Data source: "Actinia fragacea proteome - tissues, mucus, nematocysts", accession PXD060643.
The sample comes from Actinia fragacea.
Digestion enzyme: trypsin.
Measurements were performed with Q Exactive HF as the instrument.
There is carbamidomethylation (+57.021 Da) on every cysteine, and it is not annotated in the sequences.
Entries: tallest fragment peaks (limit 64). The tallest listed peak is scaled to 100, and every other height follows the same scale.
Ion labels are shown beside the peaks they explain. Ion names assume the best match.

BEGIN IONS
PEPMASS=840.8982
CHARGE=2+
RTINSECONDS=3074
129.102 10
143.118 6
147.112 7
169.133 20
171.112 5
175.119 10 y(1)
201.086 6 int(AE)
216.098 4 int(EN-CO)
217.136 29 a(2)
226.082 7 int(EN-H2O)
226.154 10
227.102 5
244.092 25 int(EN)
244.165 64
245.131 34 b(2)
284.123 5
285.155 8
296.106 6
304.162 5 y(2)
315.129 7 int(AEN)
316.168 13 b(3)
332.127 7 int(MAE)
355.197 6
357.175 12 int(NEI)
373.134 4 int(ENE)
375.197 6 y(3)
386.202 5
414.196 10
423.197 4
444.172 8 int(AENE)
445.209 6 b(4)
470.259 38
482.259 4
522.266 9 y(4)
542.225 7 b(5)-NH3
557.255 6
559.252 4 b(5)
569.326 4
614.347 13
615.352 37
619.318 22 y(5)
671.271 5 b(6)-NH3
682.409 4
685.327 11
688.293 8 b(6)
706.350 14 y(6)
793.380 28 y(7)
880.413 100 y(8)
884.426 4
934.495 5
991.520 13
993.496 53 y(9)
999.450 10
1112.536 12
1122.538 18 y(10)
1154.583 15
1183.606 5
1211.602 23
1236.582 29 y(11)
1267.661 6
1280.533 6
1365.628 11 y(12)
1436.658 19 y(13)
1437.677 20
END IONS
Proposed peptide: LMAENEISSSPFAER
P(correct): 99%
Could also be: none in contention
PTMs: none | Formula: C71H113N19O26S | Error: -0.4 ppm | Share of listed intensity explained: 56% | Bond coverage: 13 of 14 | From protein: Uncharacterized protein YMR196W-like isoform X1 (LOC116293963, A0A6P8HXD4) | Protein positions: 370-384 | Precursor neutral mass: 1679.782 Da | Order not shown by the fragments: L1-M2